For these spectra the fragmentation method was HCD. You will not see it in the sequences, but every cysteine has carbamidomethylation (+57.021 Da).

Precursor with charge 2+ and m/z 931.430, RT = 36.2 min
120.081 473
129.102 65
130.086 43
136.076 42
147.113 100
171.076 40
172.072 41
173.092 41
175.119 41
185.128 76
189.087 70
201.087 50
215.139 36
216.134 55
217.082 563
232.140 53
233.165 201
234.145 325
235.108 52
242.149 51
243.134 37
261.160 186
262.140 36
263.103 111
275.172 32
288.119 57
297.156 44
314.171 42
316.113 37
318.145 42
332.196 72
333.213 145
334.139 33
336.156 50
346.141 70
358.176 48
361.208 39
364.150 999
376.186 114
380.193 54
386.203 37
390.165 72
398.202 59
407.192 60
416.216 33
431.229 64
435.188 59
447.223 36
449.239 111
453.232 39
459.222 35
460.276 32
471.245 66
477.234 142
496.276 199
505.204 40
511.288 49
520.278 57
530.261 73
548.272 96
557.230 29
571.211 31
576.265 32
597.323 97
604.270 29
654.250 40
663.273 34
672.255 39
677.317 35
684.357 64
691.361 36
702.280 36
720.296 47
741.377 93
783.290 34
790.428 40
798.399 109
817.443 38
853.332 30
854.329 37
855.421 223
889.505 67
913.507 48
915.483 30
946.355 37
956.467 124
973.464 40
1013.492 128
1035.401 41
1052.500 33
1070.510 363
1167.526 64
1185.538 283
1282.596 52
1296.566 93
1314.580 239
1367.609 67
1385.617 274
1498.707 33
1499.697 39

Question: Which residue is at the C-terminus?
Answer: Lysine [K].

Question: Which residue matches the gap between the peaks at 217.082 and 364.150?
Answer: The gap equals 147.068 and corresponds to phenylalanine (F), which has a residue mass of 147.068.

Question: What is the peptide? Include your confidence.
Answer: TDFLAEDGGTGGGSTYVSK (confident, 99%)

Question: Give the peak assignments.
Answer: 364.150 b3 | 217.082 b2 | 120.081 immonium F | 1070.510 y12 | 234.145 y2 | 1185.538 y13 | 1385.617 y15 | 1314.580 y14 | 855.421 y9 | 233.165 int(FL-CO) | 496.276 y4 | 261.160 int(FL) | 333.213 y3 | 477.234 b4 | 1013.492 y11 | 956.467 y10 | 376.186 int(DFL) | 263.103 int(DF) | 449.239 a4 | 798.399 y8 | 147.113 y1 | 597.323 y5 | 548.272 b5 | 741.377 y7 | 1296.566 y14-H2O | 185.128 int(LA) | 530.261 b5-H2O | 332.196 int(FLA) | 189.087 a2 | 346.141 b3-H2O | 1367.609 y15-H2O | 129.102 y1-H2O | 684.357 y6 | 1167.526 y13-H2O | 520.278 a5 | 216.134 y2-H2O | 235.108 int(DF-CO) | 201.087 int(AE) | 336.156 a3 | 130.086 y1-NH3 | 136.076 immonium Y | 314.171 int(LAE) | 173.092 int(AE-CO) | 172.072 int(GGG) | 316.113 int(AED) | 447.223 int(DFLA) | 459.222 b4-H2O | 677.317 b6 | 1052.500 y12-H2O | 1498.707 y16

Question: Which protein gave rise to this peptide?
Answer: Eukaryotic translation initiation factor 4B (EIF4B, P23588), residues 18 to 36.

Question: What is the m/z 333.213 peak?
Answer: The peak at m/z 333.213 is y3: the last 3 residues (VSK), charge 1+.

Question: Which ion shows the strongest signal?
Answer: The signal at m/z 364.150 corresponds to b3, namely the first 3 residues (TDF), charge 1+.